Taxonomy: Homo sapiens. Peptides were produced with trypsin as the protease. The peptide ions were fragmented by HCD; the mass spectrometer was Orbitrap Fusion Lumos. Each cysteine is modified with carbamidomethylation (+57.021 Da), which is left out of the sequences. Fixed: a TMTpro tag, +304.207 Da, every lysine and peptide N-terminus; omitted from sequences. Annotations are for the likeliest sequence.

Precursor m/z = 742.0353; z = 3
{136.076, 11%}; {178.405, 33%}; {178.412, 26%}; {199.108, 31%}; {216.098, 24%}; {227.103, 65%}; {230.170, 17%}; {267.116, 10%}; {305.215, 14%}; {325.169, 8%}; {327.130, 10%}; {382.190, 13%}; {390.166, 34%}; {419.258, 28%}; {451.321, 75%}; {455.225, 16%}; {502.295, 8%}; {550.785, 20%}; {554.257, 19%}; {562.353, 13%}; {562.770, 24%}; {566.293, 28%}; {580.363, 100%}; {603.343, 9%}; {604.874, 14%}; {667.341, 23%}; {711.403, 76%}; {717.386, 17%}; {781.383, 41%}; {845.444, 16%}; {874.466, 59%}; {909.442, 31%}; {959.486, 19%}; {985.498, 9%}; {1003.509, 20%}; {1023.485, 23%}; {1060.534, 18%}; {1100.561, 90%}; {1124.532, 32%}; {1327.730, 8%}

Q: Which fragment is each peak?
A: Y immonium 136.076, int. TP 199.108, int. TN 216.098, int. PE 227.103, whole tag 305.215, int. PEY 390.166, b_1+ 419.258, y_1+ 451.321, b_2-CH4SO+ 502.295, y_6++ 550.785, y_2-H2O+ 562.353, b_2+ 566.293, y_2+ 580.363, b_3-CH4SO+ 603.343, b_3+ 667.341, y_3+ 711.403, b_4-CH4SO+ 717.386, b_4+ 781.383, b_5-CH4SO+ 845.444, y_4+ 874.466, b_5+ 909.442, b_6-CH4SO+ 959.486, y_5-H2O+ 985.498, y_5+ 1003.509, b_6+ 1023.485, b_7-CH4SO+ 1060.534, y_6+ 1100.561, b_7+ 1124.532

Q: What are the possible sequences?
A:
#1 NM(ox)TNQNTPEYMEK - 99%

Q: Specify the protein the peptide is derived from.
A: Histone deacetylase 2 (HDAC2, Q92769), residues 350 to 362.

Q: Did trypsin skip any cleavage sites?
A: It has none.

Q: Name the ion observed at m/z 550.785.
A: The peak at m/z 550.785 is the ion y_6++, which here means the last 6 residues (PEYMEK), charge 2+.